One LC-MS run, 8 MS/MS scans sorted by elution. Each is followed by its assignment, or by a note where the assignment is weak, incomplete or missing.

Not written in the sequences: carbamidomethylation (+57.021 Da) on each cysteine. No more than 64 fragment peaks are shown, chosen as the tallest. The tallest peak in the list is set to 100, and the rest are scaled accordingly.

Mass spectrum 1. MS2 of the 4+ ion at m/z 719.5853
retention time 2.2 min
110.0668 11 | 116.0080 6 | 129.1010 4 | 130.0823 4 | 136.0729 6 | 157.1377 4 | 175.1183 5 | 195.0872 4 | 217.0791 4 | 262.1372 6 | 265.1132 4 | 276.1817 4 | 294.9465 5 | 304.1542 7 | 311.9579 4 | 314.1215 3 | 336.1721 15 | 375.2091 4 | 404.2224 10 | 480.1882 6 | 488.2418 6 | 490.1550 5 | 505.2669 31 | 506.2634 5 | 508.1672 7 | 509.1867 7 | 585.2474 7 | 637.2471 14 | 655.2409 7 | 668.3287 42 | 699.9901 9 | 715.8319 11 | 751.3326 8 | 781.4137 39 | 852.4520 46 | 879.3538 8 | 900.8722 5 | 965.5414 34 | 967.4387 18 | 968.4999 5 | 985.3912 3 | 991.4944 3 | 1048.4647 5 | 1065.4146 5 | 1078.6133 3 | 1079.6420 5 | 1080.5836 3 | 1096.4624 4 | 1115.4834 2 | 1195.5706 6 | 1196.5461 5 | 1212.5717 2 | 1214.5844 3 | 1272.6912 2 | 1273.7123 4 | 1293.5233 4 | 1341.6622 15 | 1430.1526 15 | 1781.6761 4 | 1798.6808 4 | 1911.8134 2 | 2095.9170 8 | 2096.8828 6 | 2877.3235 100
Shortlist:
  EDGSHELQSECGHHGHILALYTQTR | 90%
PTMs: only the fixed ones; Matched intensity: 39%; Bonds covered: 10 of 24; Precursor neutral mass: 2874.312 Da
Peak assignments: 175.1183 [y1], 404.2224 [y3], 505.2669 [y4], 668.3287 [y5], 781.4137 [y6], 852.4520 [y7], 965.5414 [y8], 1078.6133 [y9], 1272.6912 [y11], 655.2409 [b6], 488.2418 [y4-NH3], 508.1672 [b5-H2O], 879.3538 [b8-NH3], 217.0791 [a2], 136.0729 [imm Y]

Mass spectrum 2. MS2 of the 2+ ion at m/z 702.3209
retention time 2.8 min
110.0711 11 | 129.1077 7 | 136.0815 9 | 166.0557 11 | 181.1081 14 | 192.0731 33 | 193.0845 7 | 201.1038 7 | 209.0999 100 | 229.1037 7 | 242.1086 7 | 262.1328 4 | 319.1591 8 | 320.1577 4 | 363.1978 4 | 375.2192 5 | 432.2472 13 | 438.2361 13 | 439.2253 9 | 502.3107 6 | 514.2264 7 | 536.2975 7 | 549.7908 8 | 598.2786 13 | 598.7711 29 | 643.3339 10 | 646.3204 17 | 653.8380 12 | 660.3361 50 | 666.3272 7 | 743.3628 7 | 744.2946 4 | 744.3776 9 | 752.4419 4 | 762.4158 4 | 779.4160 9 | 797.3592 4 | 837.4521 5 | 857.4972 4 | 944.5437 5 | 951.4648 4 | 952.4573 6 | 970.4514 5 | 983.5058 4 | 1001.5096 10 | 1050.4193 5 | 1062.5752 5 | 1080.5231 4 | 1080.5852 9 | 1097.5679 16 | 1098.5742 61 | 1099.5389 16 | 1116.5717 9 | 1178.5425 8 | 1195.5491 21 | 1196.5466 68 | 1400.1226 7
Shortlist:
  AHPGSLT[Phospho]PMLGDK | 70%
  AHPGS[Phospho]LTPMLGDK | 20%
Same sequence; the site is what is uncertain.
Precursor neutral mass: 1402.627 Da
Peak assignments (top candidate): 319.1591 [y3], 432.2472 [y4], 660.3361 [y6], 1195.5491 [y11], 598.2786 [y11²⁺], 209.0999 [b2], 744.2946 [b7], 743.3628 [y7-H3PO4], 1097.5679 [y11-H3PO4], 646.3204 [b7-H3PO4], 181.1081 [a2], 110.0711 [imm H]

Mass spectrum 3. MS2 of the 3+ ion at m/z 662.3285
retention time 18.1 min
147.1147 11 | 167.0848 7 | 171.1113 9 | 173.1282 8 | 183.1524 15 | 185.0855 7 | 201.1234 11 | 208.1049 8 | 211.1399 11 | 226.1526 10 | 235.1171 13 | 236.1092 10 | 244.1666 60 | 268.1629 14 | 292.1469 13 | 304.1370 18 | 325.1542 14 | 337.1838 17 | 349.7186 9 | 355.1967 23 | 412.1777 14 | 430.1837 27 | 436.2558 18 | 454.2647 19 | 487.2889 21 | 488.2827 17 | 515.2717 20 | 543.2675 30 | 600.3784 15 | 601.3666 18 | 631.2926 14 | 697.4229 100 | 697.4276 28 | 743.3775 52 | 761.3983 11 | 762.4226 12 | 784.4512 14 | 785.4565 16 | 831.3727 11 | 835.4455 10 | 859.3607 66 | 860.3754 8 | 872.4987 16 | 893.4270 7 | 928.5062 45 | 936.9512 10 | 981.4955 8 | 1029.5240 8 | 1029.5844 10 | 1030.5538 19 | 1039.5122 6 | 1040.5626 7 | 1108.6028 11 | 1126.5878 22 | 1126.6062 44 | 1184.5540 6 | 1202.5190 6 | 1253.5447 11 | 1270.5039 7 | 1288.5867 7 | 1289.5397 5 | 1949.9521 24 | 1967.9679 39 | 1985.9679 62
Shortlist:
  LSSS[Phospho]PHGIPTGSSPIGSVPK | 75%
  LSS[Phospho]SPHGIPTGSSPIGSVPK | 20%
Same sequence; the site is what is uncertain.
Precursor neutral mass: 1983.964 Da
Peak assignments (top candidate): 147.1147 [y1], 244.1666 [y2], 487.2889 [y5], 600.3784 [y6], 697.4229 [y7], 784.4512 [y8], 436.2558 [y9²⁺], 928.5062 [y10], 1126.6062 [y12], 201.1234 [b2], 859.3607 [b8], 430.1837 [b8²⁺], 226.1526 [y2-H2O], 1108.6028 [y12-H2O], 761.3983 [b8-H3PO4], 173.1282 [a2], 831.3727 [a8], 268.1629 [int GIP], 355.1967 [int SPIG], 454.2647 [int PIGSV]

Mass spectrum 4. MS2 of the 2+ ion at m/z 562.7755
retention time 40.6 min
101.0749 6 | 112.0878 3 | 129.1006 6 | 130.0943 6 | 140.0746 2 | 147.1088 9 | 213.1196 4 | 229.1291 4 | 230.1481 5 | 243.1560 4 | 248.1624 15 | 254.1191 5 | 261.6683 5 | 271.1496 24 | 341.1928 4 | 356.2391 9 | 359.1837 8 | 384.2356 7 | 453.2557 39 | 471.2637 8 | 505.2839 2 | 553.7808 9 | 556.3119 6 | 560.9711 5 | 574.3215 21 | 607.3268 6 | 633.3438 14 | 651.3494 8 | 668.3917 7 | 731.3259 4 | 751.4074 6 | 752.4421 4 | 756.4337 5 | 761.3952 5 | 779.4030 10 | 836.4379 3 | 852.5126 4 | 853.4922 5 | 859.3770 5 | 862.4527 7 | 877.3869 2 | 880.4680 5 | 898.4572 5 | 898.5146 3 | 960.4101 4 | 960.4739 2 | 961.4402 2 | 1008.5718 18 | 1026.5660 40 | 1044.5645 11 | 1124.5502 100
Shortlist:
  GGRLS[Phospho]PTQTK | 98%
PTMs: phosphorylation on S5; Matched intensity: 57%; Bonds covered: 4 of 9; Precursor neutral mass: 1123.536 Da
Peak assignments: 248.1624 [y2], 574.3215 [y5], 271.1496 [b3], 384.2356 [b4], 877.3869 [b8], 129.1006 [y1-H2O], 230.1481 [y2-H2O], 556.3119 [y5-H2O], 756.4337 [y7-H3PO4], 453.2557 [b5-H3PO4], 651.3494 [b7-H3PO4], 731.3259 [b7-H2O], 779.4030 [b8-H3PO4], 859.3770 [b8-H2O], 880.4680 [b9-H3PO4], 243.1560 [a3], 356.2391 [a4], 553.7808 [precursor-H2O²⁺], 1124.5502 [precursor], 112.0878 [imm R-NH3]

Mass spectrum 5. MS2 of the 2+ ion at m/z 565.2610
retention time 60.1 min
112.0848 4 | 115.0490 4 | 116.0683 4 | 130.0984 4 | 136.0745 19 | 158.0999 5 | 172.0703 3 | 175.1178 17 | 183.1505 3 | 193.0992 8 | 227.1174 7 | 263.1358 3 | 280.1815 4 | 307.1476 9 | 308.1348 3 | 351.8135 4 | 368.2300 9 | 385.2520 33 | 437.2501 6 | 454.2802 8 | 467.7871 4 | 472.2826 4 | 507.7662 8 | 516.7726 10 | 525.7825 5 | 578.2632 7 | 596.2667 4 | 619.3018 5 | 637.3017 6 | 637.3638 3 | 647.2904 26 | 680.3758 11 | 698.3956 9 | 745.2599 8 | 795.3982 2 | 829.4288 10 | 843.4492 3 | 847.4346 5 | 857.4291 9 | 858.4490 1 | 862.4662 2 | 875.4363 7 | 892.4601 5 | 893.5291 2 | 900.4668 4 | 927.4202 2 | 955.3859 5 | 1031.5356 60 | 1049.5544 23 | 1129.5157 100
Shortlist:
  GGGYSRS[Phospho]PLR | 90%
  GGGYS[Phospho]RSPLR | 5%
Same sequence; the site is what is uncertain.
PTMs: phosphorylation on S7; Matched intensity: 27%; Bonds covered: 5 of 9; Precursor neutral mass: 1128.507 Da
Peak assignments (top candidate): 175.1178 [y1], 385.2520 [y3], 115.0490 [b2], 172.0703 [b3], 578.2632 [b6], 745.2599 [b7], 955.3859 [b9], 368.2300 [y3-NH3], 647.2904 [b7-H3PO4], 112.0848 [imm R-NH3], 136.0745 [imm Y]

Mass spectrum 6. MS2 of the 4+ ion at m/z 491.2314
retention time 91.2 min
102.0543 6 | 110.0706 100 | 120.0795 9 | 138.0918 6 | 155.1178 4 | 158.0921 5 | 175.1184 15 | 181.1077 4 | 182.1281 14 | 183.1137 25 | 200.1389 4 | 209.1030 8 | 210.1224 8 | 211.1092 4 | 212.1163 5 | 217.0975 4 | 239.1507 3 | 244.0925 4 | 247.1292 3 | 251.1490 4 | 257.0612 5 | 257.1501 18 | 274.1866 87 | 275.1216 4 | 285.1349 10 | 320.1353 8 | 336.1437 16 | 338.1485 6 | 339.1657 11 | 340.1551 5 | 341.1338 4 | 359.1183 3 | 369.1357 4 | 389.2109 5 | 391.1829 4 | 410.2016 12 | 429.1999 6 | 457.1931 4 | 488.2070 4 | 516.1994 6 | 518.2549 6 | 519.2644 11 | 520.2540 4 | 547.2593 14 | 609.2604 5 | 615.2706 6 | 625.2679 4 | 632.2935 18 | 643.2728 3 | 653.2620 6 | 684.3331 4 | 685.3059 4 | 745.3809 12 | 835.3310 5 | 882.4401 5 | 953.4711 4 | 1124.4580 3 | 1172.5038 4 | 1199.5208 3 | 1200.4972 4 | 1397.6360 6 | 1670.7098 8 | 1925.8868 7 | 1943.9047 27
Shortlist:
  QVEAHHFCAHLNEDVR | 99%
PTMs: only the fixed ones; Matched intensity: 65%; Bonds covered: 9 of 15; Precursor neutral mass: 1960.896 Da
Peak assignments: 175.1184 [y1], 274.1866 [y2], 389.2109 [y3], 518.2549 [y4], 632.2935 [y5], 745.3809 [y6], 882.4401 [y7], 953.4711 [y8], 1397.6360 [y11], 609.2604 [b10²⁺], 158.0921 [y1-NH3], 615.2706 [y5-NH3], 210.1224 [b2-H2O], 211.1092 [b2-NH3], 339.1657 [b3-H2O], 410.2016 [b4-H2O], 547.2593 [b5-H2O], 685.3059 [b6-NH3], 1199.5208 [b10-H2O], 1200.4972 [b10-NH3], 1670.7098 [b14-H2O], 200.1389 [a2], 181.1077 [int AH-CO], 209.1030 [int AH], 244.0925 [int NE], 247.1292 [int HH-CO], 251.1490 [int HL], 275.1216 [int HH], 285.1349 [int HF], 359.1183 [int NED], 516.1994 [int HFCA], 102.0543 [imm E], 110.0706 [imm H], 120.0795 [imm F]

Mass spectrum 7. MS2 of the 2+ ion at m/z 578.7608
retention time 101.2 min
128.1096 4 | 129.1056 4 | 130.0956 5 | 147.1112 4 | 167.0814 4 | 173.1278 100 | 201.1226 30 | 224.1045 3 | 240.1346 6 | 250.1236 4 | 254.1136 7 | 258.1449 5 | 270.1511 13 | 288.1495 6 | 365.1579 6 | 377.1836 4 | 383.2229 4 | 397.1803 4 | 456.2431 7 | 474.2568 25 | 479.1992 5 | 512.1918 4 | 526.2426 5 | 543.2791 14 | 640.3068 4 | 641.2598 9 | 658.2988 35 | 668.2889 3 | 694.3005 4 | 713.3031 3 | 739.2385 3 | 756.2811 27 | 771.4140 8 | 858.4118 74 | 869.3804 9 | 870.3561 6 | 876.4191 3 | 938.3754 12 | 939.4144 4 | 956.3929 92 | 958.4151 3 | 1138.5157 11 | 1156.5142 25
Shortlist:
  SLSLDS[Phospho]PTEK | 98%
PTMs: phosphorylation on S6; Matched intensity: 79%; Bonds covered: 6 of 9; Precursor neutral mass: 1155.507 Da
Peak assignments: 147.1112 [y1], 474.2568 [y4], 641.2598 [y5], 756.2811 [y6], 869.3804 [y7], 956.3929 [y8], 201.1226 [b2], 258.1449 [y2-H2O], 456.2431 [y4-H2O], 543.2791 [y5-H3PO4], 658.2988 [y6-H3PO4], 858.4118 [y8-H3PO4], 938.3754 [y8-H2O], 526.2426 [y9-H2O²⁺], 383.2229 [b4-H2O], 173.1278 [a2], 1156.5142 [precursor]

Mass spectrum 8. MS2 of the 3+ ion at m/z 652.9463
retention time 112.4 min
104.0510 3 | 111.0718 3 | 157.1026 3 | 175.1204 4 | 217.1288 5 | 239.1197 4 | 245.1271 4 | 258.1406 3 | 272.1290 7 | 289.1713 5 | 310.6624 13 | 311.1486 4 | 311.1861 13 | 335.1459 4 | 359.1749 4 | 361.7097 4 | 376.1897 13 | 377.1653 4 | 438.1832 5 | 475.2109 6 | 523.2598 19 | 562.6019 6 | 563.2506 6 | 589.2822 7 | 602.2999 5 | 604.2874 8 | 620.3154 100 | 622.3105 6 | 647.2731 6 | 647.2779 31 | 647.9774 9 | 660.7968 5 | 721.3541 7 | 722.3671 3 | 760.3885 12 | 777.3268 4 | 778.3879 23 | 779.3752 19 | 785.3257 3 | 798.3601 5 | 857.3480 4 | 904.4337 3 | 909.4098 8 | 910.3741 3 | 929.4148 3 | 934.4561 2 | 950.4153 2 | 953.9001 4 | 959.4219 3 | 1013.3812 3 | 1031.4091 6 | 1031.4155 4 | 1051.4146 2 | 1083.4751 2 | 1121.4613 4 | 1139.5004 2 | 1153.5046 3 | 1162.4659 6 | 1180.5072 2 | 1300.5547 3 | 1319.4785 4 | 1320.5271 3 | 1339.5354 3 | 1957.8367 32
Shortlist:
  VGSPT[Phospho]HTNSSMGTPFSNR | 30%
  VGS[Phospho]PTHTNSSMGTPFSNR | 30%
  VGSPTHT[Phospho]NSSMGTPFSNR | 20%
  VGSPTHTNS[Phospho]SMGTPFSNR | 10%
Same sequence; the site is what is uncertain.
Precursor neutral mass: 1955.817 Da
Peak assignments (top candidate): 175.1204 [y1], 376.1897 [y3], 523.2598 [y4], 620.3154 [y5], 310.6624 [y5²⁺], 721.3541 [y6], 778.3879 [y7], 909.4098 [y8], 1083.4751 [y10], 857.3480 [y15²⁺], 272.1290 [y2-NH3], 602.2999 [y5-H2O], 760.3885 [y7-H2O], 1180.5072 [y11-NH3], 950.4153 [b10-H3PO4], 1319.4785 [b13-H2O], 647.2731 [precursor-NH3³⁺], 245.1271 [int PF], 104.0510 [imm M]

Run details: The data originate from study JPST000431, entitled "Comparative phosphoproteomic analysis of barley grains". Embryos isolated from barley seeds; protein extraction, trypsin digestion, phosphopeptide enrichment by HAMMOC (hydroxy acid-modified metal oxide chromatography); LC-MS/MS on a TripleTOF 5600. Protease used: trypsin. The instrument was TripleTOF 5600.